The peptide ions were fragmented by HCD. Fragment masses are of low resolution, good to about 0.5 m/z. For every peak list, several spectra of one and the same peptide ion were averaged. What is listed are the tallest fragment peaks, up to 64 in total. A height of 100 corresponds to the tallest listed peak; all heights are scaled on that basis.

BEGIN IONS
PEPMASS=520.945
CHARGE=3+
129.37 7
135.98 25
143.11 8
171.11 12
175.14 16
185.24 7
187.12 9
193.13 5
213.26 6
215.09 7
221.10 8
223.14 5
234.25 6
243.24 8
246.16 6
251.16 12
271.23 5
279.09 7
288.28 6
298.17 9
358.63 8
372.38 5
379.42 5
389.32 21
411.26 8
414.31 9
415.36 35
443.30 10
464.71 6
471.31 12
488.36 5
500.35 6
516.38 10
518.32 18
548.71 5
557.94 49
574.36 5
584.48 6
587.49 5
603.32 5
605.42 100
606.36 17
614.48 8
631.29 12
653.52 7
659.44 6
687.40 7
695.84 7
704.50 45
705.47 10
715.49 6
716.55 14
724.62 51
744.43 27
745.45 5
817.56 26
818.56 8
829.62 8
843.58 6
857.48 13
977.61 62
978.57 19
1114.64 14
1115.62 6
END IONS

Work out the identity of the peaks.
a2 143.11, b2 171.11, y1 175.14, y2-NH3 271.23, y2 288.28, y3 389.32, y4-H2O 500.35, y4 518.32, y9^2+ 557.94, b5 584.48, y5 605.42, y5 isotope 606.36, y10^2+ 614.48, y11^2+ 695.84, y6 704.50, y6 isotope 705.47, y12^2+ 724.62, b6 744.43, b6 isotope 745.45, y7 817.56, y7 isotope 818.56, b7 857.48, y8 977.61, y8 isotope 978.57, y9 1114.64, y9 isotope 1115.62

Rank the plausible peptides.
#1 LGYLHC[Carbamidomethyl]IVSETLR: almost certain, 99%

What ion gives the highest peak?
m/z 605.42 is assigned as y5, that is, the last 5 residues (SETLR), charge 1+.